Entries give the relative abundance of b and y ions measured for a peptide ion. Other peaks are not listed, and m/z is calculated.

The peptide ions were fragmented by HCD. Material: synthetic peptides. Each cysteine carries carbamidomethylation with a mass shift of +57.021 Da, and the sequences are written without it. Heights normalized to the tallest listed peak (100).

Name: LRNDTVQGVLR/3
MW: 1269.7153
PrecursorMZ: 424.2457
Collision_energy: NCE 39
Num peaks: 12
175.12 85 y1
250.13 4 b4^2
270.19 9 b2
288.20 26 y2
300.66 5 b5^2
384.24 7 b3
387.27 9 y3
444.29 82 y4
499.26 100 b4
572.35 85 y5
600.31 77 b5
699.38 11 b6

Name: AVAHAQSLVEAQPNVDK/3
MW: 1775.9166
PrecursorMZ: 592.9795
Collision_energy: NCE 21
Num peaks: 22
147.11 10 y1
171.11 16 b2
242.15 5 b3
286.66 4 y5^2
386.20 7 y7^2
389.71 25 b8^2
439.25 25 b9^2
450.72 8 y8^2
500.26 22 y9^2
503.77 39 b10^2
539.29 44 b11^2
572.30 100 y5
603.32 10 b12^2
665.34 14 b7
700.36 19 y6
768.39 9 y14^2
771.40 32 y7
778.42 40 b8
877.49 26 b9
900.44 43 y8
999.51 14 y9
1006.53 13 b10

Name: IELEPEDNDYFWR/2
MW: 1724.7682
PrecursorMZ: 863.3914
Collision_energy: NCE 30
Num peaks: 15
175.12 4 y1
243.13 79 b2
356.22 25 b3
361.20 6 y2
485.26 8 b4
508.27 6 y3
621.26 44 y9^2
671.33 11 y4
786.36 3 y5
900.40 10 y6
1015.43 11 y7
1144.47 5 y8
1241.52 100 y9
1370.56 9 y10
1483.65 7 y11

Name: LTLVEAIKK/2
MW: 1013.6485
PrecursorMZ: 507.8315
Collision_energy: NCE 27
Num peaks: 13
147.11 27 y1
215.14 62 b2
275.21 8 y2
328.22 8 b3
388.29 5 y3
400.77 49 y7^2
451.29 44 y8^2
459.33 8 y4
588.37 40 y5
627.37 11 b6
687.44 54 y6
800.52 100 y7
901.57 25 y8

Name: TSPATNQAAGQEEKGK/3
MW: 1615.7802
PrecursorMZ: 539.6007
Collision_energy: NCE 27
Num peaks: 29
147.11 1 y1
189.09 21 b2
204.13 1 y2
231.14 1 y4^2
286.14 1 b3
332.23 1 y3
357.18 1 b4
359.69 1 y6^2
388.20 2 y7^2
423.72 2 y8^2
458.22 1 b5
459.24 1 y9^2
461.27 1 y4
523.27 1 y10^2
580.29 2 y11^2
590.31 2 y5
630.81 10 y12^2
666.33 9 y13^2
700.33 1 b7
714.86 100 y14^2
718.37 1 y6
758.37 2 y15^2
771.36 1 b8
775.39 4 y7
846.43 4 y8
917.47 2 y9
1045.53 1 y10
1159.57 1 y11
1260.62 1 y12

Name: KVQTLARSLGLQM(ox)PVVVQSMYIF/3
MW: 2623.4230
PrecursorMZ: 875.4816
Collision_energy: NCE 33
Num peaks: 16
166.09 31 y1
228.17 4 b2
279.17 30 y2
570.36 3 b5
648.39 22 b12^2
721.91 60 b13^2
770.44 8 b14^2
819.97 62 b15^2
869.51 100 b16^2
919.04 55 b17^2
983.07 11 b18^2
997.62 5 b9
1026.59 13 b19^2
1092.11 9 b20^2
1167.72 4 b11
1295.78 5 b12

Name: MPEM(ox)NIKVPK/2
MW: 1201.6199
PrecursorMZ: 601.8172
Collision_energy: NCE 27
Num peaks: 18
147.11 6 y1
229.10 3 b2
244.17 100 y2
343.23 10 y3
358.14 7 b3
471.33 4 y4
480.24 2 b8^2
487.77 6 y8^2
505.18 1 b4
528.76 5 b9^2
536.30 89 y9^2
698.46 4 y6
732.31 8 b6
845.49 7 y7
860.40 14 b7
959.47 53 b8
974.53 12 y8
1071.59 14 y9

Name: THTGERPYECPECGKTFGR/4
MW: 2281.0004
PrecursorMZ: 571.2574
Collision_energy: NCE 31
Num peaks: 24
175.12 11 y1
239.11 48 b2
340.16 6 b3
379.21 6 y3
413.21 14 y7^2
480.26 20 y4
526.25 11 y9^2
536.25 3 b9^2
586.27 5 y14^3
606.27 6 y10^2
608.35 5 y5
616.26 12 b10^2
648.29 27 y16^3
665.37 11 y6
681.97 100 y17^3
684.30 3 b17^3
703.30 2 b18^3
727.66 3 y18^3
729.31 8 b12^2
779.38 4 b7
800.85 4 y13^2
825.40 13 y7
954.45 5 y8
1051.50 6 y9